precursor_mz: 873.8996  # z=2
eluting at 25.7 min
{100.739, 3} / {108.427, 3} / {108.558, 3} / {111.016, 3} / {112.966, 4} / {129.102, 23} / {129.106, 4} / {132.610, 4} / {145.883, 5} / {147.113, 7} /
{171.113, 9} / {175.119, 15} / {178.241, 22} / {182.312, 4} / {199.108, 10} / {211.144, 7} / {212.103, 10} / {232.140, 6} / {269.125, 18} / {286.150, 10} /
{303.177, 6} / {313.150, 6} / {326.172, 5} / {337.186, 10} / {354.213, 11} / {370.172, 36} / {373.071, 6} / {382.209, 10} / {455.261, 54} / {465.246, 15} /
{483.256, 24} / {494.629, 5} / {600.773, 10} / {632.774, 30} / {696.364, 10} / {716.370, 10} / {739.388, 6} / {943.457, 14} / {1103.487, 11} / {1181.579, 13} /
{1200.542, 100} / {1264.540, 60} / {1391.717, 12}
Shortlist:
1. TPNGLPC[Carbamidomethyl]GSM[Oxidation]GPTTANR - fairly high, 90%
Modifications: carbamidomethylation on C7 and oxidation on M10
Formula: C69H115N23O26S2
Mass error: +1.2 ppm
Bonds covered: 6 of 16
Measured neutral mass: 1745.785 Da
Stretches of unproven order: T1-P2, P6-M10, G11-N16
Assigned peaks: 1200.542 y12-CH4SO | 1264.540 y12 | 455.261 a5 | 370.172 b4 | 632.774 y12++ | 483.256 b5 | 269.125 internal-PNG | 175.119 y1 | 465.246 b5-H2O | 943.457 y10-CH4SO | 1103.487 y11-CH4SO | 199.108 b2 | 382.209 internal-PNGL | 600.773 y12-CH4SO++ | 716.370 y7 | 171.113 a2 | 313.150 b3

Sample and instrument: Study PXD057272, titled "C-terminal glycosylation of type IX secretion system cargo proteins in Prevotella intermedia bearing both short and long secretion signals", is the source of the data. The biological source of the sample is Prevotella intermedia ATCC 25611 = DSM 20706. Enzyme used for proteolysis: trypsin. Spectra from Orbitrap Fusion Lumos.